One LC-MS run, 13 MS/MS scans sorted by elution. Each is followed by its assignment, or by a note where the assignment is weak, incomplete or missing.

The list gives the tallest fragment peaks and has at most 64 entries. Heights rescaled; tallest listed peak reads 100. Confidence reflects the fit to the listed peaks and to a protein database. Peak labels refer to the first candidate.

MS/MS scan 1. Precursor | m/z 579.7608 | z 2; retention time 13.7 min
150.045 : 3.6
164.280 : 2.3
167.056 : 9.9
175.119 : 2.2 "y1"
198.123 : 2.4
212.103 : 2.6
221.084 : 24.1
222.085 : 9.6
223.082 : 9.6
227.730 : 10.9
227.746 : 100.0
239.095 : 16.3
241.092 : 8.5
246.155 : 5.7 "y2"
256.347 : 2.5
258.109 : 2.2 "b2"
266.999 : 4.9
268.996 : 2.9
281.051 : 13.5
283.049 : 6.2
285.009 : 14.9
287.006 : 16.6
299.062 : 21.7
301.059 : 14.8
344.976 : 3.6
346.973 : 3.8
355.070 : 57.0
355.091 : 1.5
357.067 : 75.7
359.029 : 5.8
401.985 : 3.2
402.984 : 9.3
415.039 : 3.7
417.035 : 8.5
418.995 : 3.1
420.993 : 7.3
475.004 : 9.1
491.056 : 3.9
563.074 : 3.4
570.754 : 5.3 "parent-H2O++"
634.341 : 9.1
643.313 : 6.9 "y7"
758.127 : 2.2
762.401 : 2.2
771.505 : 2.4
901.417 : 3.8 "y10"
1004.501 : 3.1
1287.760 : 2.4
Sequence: QENGSPAGGDAR 0.90

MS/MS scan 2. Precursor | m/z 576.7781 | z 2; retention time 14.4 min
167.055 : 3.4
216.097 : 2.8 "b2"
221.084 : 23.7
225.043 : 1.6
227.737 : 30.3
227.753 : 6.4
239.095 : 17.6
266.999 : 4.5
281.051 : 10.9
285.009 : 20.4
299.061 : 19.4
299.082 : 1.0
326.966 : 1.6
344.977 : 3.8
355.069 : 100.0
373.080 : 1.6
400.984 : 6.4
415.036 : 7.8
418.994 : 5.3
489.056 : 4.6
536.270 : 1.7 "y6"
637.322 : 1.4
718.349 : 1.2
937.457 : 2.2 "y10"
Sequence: SQNSSISGTSGK 0.60

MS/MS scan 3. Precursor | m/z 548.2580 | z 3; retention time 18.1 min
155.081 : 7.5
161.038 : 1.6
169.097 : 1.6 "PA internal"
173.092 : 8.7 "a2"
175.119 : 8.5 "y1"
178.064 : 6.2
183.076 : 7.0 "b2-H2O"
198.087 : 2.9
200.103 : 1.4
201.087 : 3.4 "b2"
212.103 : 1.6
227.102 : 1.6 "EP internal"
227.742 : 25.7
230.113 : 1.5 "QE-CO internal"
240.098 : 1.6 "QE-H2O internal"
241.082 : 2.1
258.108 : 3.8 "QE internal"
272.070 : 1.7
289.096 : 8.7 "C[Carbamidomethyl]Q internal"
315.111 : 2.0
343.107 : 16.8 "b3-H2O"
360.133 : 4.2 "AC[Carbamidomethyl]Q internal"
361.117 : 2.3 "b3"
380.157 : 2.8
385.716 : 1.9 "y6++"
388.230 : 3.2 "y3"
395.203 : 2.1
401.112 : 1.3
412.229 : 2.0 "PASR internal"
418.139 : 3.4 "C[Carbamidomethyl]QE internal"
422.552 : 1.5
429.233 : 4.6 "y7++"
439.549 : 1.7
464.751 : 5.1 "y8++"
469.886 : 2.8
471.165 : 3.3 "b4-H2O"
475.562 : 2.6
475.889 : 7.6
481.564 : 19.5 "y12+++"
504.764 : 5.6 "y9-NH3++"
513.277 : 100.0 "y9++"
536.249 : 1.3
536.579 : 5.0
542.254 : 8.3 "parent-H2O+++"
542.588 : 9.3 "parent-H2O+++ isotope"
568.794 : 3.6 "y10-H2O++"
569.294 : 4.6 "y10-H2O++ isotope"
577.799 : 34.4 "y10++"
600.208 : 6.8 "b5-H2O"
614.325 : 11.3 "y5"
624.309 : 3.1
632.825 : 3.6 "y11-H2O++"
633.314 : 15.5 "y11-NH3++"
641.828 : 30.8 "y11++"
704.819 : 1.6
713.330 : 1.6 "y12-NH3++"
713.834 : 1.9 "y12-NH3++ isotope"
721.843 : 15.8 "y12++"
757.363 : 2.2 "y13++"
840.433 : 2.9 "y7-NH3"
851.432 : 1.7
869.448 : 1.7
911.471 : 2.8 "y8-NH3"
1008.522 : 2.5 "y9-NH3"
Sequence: EAC[Carbamidomethyl]QEPASRPEVNR 0.99

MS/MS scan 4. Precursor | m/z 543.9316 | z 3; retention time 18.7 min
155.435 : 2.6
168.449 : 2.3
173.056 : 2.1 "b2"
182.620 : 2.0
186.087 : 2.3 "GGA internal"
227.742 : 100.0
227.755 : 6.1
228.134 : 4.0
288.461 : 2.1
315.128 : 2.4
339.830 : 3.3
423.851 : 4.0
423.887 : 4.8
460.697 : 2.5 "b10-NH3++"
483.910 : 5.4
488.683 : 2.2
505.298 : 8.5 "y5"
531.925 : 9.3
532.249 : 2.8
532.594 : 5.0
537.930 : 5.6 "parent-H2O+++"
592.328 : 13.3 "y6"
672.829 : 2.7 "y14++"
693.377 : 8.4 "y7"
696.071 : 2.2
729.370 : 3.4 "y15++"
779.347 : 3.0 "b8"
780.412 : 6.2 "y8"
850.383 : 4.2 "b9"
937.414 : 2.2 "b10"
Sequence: GDLNHQGGASTSGTSLK 0.90

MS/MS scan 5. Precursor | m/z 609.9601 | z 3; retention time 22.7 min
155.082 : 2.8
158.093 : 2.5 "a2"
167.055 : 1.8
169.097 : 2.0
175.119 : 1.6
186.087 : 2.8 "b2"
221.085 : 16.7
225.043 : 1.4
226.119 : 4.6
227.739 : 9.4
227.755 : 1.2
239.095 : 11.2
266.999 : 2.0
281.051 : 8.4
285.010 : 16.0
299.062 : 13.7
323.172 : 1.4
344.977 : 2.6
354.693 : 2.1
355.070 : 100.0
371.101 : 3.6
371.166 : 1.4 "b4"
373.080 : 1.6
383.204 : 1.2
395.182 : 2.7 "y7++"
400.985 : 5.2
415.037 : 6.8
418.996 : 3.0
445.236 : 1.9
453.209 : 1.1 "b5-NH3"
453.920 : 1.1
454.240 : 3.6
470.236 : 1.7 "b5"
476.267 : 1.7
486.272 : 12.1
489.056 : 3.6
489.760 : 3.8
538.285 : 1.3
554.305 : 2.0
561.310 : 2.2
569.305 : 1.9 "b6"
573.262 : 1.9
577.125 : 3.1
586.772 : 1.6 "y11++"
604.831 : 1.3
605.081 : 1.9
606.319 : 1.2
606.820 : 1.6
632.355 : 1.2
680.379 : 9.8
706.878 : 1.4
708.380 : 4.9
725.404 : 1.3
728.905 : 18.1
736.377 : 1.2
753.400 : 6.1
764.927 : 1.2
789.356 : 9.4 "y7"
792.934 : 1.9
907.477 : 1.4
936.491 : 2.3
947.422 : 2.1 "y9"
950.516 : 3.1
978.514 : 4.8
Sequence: NAGQVVSPQSAPAC[Carbamidomethyl]AENK 0.90

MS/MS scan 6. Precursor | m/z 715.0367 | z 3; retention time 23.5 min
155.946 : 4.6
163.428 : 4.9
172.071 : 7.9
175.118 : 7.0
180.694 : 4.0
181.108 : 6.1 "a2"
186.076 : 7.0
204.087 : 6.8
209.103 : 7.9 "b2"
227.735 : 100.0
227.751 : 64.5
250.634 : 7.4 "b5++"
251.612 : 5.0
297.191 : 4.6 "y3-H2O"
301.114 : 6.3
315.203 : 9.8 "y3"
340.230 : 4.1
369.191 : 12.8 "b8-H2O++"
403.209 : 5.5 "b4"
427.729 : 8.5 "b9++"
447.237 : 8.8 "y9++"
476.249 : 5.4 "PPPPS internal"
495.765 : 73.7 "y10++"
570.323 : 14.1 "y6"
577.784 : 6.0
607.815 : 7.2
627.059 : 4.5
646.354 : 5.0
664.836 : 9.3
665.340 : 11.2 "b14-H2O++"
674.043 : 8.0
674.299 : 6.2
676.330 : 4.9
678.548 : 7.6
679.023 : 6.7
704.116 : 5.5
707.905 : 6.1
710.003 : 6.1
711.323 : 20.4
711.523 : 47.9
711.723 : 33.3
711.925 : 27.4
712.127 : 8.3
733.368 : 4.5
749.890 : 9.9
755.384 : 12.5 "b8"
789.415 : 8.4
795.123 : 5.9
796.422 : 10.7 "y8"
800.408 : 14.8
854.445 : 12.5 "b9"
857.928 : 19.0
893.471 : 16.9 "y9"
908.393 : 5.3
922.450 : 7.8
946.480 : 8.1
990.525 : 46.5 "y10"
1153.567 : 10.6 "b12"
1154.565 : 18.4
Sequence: HAPPPPSAVNGQPPPEPSAPAK 0.90

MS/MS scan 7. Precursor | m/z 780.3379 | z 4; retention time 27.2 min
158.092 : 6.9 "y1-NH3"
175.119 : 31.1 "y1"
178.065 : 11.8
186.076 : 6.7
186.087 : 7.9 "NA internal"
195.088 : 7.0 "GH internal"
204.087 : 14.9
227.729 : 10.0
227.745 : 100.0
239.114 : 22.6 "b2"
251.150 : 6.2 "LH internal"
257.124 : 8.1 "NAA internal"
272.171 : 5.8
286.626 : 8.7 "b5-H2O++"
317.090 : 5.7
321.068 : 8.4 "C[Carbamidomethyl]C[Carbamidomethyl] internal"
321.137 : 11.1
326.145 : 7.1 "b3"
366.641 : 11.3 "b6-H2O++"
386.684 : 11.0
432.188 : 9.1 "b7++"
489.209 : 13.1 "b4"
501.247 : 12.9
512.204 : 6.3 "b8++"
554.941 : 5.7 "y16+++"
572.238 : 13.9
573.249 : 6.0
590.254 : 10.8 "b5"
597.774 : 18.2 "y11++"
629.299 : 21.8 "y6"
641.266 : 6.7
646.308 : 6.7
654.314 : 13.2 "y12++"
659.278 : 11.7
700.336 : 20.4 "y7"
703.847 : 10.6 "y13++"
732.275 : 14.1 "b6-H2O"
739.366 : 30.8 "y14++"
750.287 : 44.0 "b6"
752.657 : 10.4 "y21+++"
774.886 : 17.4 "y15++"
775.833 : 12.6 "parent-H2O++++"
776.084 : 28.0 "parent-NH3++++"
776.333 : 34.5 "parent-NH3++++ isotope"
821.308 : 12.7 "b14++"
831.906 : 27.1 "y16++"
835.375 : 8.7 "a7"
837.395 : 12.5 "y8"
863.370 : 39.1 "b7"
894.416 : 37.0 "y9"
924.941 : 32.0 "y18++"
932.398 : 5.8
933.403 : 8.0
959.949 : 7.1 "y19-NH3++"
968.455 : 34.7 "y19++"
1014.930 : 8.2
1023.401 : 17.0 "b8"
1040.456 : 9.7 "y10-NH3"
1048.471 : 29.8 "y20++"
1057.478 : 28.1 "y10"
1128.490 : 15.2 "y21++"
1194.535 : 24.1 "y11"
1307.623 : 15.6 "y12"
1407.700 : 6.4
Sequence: HTSYTC[Carbamidomethyl]IC[Carbamidomethyl]C[Carbamidomethyl]SGENAAVLHYGHAGAPNDR 0.99

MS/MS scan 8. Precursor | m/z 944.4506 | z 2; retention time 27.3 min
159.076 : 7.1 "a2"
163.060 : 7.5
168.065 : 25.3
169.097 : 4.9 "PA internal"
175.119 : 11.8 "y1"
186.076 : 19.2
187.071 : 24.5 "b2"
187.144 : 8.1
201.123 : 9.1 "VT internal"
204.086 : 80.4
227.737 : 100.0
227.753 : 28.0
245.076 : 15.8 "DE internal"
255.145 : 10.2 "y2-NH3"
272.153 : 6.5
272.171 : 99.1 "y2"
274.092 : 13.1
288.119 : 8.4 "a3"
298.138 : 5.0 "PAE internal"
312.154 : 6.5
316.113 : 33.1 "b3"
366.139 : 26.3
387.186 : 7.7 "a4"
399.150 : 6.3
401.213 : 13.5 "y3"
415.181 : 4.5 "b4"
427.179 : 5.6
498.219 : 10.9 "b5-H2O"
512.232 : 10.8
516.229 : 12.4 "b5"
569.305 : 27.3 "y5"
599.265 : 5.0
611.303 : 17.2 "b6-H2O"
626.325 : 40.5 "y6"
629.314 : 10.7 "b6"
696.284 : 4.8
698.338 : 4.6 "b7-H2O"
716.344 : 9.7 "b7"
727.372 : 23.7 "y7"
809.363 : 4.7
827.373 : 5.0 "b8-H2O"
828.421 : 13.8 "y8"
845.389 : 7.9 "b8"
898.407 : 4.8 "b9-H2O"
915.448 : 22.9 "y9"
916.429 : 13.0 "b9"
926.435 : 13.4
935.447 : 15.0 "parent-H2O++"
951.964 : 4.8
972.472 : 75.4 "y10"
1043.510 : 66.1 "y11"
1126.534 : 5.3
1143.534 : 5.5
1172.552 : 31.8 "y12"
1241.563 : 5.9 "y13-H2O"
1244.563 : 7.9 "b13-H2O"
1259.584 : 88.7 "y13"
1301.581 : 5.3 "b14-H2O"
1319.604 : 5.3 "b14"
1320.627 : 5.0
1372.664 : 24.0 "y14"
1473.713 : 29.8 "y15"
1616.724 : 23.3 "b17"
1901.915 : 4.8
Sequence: ADEVTLSEAGSTTGPAEPR 0.99

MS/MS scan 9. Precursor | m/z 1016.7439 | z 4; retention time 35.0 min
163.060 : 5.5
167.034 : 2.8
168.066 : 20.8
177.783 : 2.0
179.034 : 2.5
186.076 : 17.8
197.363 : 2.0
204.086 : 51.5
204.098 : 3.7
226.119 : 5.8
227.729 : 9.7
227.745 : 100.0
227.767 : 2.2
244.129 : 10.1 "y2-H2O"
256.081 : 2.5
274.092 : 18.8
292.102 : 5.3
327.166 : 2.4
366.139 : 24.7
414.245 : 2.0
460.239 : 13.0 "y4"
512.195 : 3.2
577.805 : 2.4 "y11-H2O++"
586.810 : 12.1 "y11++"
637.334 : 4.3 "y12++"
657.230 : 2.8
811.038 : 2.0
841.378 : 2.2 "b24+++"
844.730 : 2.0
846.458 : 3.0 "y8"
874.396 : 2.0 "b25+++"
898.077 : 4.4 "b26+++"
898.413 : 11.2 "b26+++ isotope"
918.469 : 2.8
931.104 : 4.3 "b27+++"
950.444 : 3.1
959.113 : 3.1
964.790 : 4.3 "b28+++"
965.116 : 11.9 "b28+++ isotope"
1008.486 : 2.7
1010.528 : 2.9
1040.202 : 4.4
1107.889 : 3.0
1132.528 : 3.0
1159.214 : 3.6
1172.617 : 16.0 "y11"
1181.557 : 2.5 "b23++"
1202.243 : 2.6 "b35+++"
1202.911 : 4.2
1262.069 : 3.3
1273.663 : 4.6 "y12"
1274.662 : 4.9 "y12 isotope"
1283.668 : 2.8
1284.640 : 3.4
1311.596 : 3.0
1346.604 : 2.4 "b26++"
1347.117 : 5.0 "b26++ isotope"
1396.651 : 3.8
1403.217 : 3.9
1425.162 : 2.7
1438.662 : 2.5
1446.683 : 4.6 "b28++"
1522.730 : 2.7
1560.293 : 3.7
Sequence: NSGSSQDNSVHTSEIPAIHSDVVC[Carbamidomethyl]VAVTPQTTTALPTDK 0.60

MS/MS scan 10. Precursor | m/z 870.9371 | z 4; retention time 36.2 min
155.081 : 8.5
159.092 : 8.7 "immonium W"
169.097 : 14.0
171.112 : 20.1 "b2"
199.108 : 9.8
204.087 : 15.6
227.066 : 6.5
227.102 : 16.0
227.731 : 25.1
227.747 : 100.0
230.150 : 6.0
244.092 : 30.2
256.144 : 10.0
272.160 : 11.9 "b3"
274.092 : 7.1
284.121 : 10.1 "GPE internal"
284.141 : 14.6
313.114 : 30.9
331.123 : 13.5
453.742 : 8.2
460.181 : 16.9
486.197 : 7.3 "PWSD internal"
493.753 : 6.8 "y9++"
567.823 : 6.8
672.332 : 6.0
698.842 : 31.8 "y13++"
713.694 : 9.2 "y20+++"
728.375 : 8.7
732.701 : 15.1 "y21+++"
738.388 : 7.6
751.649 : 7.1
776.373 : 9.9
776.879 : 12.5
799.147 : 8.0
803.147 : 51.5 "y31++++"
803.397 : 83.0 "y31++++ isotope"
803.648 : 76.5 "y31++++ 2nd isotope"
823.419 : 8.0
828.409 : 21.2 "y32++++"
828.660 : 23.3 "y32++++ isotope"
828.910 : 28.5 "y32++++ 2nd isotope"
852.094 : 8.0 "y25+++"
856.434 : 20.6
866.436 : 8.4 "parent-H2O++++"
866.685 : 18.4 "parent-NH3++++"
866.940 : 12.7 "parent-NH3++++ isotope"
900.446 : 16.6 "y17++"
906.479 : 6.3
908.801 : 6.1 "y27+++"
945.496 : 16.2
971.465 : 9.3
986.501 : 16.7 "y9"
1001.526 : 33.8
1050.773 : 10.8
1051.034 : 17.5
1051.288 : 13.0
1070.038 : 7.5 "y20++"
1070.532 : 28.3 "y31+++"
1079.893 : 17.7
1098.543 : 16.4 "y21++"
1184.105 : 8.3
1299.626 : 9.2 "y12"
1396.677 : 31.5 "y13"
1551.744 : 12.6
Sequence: GITPWSDGLSTGLGPELSSTKPPTDGSQRPQEGK 0.90

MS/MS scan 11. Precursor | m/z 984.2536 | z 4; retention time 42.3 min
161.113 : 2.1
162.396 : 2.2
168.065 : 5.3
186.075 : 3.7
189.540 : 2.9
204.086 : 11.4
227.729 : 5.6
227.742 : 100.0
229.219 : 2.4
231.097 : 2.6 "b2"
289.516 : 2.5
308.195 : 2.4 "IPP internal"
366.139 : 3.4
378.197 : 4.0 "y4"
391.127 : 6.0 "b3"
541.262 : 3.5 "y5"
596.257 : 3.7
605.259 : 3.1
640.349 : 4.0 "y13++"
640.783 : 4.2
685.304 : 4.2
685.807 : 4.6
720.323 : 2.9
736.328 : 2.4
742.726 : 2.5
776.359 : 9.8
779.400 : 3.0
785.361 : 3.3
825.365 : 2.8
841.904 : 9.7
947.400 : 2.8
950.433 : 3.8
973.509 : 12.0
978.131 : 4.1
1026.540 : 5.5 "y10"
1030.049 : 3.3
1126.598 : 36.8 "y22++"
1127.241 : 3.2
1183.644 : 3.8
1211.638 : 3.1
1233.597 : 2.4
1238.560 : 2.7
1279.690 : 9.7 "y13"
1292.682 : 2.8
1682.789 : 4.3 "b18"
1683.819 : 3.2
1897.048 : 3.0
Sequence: TEC[Carbamidomethyl]PPPAGASATSAASLIPPPPINTQQPGVATSLLYSGSK 0.60

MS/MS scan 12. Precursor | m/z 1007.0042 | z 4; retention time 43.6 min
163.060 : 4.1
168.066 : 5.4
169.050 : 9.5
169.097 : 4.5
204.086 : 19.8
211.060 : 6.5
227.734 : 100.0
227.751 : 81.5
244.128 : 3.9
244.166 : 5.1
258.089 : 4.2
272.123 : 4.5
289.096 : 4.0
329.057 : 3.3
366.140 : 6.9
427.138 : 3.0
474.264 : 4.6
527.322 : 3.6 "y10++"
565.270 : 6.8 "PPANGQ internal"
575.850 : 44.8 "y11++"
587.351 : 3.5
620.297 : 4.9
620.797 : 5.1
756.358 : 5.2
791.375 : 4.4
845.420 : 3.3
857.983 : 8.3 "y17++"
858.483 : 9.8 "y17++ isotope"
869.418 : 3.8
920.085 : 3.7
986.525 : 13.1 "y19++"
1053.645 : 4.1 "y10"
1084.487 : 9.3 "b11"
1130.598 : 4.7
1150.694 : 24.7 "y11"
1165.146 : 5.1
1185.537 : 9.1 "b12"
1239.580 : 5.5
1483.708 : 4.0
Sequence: EGTPDTGQQAVTPDLALAC[Carbamidomethyl]QPC[Carbamidomethyl]PPANGQPPLGSLQALVR 0.60

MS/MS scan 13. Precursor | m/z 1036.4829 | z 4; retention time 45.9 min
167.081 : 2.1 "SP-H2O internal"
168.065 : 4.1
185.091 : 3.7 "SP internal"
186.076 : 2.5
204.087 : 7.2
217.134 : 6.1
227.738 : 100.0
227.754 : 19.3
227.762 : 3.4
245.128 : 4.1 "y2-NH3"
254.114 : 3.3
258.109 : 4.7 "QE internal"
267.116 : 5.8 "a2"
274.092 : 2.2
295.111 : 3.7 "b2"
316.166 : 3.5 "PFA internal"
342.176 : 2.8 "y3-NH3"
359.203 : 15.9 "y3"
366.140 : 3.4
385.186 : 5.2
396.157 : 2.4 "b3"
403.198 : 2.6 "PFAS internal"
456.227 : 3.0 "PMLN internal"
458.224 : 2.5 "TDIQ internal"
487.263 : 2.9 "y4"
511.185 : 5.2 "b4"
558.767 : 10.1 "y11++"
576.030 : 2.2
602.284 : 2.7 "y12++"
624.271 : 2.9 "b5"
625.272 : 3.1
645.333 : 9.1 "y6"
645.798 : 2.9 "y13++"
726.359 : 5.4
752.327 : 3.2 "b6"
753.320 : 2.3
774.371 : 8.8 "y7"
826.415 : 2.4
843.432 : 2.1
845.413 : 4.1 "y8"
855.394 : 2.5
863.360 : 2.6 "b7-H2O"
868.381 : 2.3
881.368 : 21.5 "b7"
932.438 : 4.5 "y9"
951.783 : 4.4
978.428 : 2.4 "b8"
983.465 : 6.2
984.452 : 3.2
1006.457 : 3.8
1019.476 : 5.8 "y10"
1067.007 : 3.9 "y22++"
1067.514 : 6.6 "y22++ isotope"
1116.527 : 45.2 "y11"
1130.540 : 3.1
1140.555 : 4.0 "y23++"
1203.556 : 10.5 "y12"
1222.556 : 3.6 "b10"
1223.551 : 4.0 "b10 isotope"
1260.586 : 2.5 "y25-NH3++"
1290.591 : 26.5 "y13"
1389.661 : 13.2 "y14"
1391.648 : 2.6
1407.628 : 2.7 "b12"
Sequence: MYTDIQEPMLNAAQEQFGGNPFASLVSSPSSAEGTQPSR 0.99

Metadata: The peptides come from proteins digested with trypsin. Peptide fragmentation: HCD.